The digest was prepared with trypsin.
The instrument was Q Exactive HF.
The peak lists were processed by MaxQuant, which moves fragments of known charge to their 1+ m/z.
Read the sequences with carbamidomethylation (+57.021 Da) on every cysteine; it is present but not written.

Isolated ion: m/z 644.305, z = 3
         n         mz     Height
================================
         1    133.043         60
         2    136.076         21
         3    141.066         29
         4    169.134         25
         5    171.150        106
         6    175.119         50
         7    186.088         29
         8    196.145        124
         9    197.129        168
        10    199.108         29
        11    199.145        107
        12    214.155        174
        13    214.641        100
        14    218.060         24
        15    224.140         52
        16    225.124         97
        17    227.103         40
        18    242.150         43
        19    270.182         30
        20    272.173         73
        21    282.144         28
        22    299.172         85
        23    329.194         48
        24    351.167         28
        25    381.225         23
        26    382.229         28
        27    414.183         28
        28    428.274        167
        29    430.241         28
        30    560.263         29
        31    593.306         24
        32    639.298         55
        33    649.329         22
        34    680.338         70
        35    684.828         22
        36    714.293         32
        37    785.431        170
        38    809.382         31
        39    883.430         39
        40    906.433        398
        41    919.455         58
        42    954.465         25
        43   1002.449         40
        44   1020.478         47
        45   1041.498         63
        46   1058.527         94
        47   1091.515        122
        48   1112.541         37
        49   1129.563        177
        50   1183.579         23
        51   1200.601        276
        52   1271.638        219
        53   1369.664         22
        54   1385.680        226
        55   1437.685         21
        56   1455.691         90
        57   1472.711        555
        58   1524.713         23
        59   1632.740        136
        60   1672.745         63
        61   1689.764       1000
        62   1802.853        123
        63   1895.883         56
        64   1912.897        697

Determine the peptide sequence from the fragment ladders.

In neutral form, the 3+ precursor at m/z 644.305 has a mass of 1929.893 Da.

Beginning at water plus a proton (19.018), read the y ions from the C-terminus:
y1 175.119: +156.101 = R
y2 272.173: +97.054 = P
y3 428.274: +156.101 = R
y(n) 785.431: +357.157 = an unread stretch
y(n) 1058.527: +273.096 = a gap that could be C(+57.02) + L/I, or S + W
y(n) 1129.563: +71.036 = A
y(n) 1200.601: +71.038 = A
y(n) 1271.638: +71.037 = A
y(n) 1385.680: +114.042 = N
y(n) 1472.711: +87.031 = S
y(n) 1632.740: +160.029 = C(+57.02)
y(n) 1689.764: +57.024 = G
y(n) 1802.853: +113.089 = L/I
Step from the last y ion to MH+: 128.05 = Q

Beginning at a proton (1.007), read the b ions from the N-terminus:
b2 242.150: +241.143 = a gap that could be L/I + Q
b3 299.172: +57.022 = G

The steps fix QLGCSNAAA[273.096][357.157]RPR, where a mass stands for residues that they leave open. L is written for L/I.

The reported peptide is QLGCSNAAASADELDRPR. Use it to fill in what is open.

- SAD: calculated 273.096, observed 273.096
- ELD: calculated 357.154, observed 357.157
Peptide mass: 1929.896 Da (calculated).

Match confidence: secure
Interpreted peaks: C(cam) immonium = 133.043, y1 = 175.119, internal NA = 186.088, a2 = 214.155, y3^2+ = 214.641, internal GC = 218.060, b2-18 = 224.140, b2-17 = 225.124, b2 = 242.150, y2 = 272.173, b3-17 = 282.144, b3 = 299.172, y3 = 428.274, y13-17^2+ = 684.828, b7-17 = 714.293, y6 = 785.431, y7-17 = 883.430, y8-17 = 954.465, y9-17 = 1041.498, y9 = 1058.527, y10-17 = 1112.541, y10 = 1129.563, y11-17 = 1183.579, y11 = 1200.601, y12 = 1271.638, y13 = 1385.680, y14-17 = 1455.691, y14 = 1472.711, y15 = 1632.740, y16-17 = 1672.745, y16 = 1689.764, y17 = 1802.853